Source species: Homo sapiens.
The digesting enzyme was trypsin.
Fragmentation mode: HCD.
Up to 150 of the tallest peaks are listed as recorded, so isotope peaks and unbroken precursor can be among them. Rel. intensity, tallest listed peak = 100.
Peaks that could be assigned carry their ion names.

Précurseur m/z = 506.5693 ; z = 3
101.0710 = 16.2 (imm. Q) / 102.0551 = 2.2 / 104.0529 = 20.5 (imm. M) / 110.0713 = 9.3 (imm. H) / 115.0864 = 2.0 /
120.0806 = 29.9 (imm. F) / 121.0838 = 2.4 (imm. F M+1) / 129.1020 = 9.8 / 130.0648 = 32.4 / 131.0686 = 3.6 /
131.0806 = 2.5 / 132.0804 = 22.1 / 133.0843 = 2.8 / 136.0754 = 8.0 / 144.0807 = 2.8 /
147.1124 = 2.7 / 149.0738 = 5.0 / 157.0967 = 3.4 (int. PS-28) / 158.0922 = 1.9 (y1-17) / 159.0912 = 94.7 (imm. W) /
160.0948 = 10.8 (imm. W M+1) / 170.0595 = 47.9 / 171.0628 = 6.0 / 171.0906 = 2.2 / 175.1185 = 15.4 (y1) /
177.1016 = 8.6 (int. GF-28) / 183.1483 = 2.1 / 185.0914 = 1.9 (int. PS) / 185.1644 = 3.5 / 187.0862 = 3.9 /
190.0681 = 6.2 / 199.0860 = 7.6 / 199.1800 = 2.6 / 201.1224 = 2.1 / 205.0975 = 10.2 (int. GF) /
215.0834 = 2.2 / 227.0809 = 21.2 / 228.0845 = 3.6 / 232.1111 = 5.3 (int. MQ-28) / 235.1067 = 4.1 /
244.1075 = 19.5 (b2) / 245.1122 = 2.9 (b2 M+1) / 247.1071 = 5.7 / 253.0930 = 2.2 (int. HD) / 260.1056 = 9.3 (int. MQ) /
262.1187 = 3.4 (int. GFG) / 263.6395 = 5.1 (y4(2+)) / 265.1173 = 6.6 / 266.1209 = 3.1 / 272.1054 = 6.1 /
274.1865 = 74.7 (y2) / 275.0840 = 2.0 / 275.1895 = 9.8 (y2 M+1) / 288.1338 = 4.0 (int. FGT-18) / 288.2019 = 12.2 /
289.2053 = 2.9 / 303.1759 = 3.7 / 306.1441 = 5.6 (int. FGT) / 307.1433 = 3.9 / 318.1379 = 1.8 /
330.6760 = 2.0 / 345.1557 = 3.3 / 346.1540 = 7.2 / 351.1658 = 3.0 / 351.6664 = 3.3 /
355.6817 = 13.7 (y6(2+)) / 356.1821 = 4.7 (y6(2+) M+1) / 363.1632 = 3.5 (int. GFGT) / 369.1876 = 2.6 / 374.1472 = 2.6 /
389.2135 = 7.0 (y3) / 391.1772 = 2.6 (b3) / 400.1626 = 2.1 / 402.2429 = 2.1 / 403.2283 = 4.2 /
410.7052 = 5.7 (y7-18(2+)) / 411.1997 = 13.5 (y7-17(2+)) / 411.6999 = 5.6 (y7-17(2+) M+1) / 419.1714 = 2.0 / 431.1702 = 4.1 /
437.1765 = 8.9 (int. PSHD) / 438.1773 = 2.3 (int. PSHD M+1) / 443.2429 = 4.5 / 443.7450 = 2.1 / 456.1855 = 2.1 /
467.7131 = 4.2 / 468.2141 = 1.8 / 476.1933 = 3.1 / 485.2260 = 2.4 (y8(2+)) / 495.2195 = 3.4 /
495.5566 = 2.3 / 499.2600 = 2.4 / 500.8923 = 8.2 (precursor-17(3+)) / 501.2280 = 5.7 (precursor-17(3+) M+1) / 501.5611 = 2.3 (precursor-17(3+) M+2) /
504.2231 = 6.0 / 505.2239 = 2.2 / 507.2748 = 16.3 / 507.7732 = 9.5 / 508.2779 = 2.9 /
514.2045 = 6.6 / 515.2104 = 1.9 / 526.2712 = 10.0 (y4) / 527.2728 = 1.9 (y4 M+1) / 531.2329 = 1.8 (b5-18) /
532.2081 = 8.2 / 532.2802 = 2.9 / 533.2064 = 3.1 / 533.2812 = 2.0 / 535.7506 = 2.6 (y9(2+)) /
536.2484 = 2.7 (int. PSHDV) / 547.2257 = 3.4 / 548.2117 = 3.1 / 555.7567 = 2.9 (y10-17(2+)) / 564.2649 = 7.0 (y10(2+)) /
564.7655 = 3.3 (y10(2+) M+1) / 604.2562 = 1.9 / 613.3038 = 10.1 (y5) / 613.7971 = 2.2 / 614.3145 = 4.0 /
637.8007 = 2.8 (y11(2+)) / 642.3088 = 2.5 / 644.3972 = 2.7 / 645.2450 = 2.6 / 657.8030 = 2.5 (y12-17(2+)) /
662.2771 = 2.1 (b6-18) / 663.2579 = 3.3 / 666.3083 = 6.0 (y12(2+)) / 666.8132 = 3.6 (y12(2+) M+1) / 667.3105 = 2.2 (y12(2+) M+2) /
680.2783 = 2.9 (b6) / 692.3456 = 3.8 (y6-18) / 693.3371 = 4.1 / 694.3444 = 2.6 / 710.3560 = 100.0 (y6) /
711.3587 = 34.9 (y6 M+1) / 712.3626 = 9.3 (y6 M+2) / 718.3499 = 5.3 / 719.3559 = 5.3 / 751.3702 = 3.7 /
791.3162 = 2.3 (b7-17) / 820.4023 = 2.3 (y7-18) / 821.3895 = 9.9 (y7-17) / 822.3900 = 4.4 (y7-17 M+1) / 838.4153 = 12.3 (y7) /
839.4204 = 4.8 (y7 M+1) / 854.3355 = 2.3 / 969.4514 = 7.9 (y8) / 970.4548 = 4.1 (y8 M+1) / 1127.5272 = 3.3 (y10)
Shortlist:
* WGFGTMQPSHDVR (99%)
Calculated monoisotopic mass: 1516.6881 Da
Mass error: -1.4 ppm
Share of listed intensity explained: 62%
Taxon: Homo sapiens
Measured neutral mass: 1516.686 Da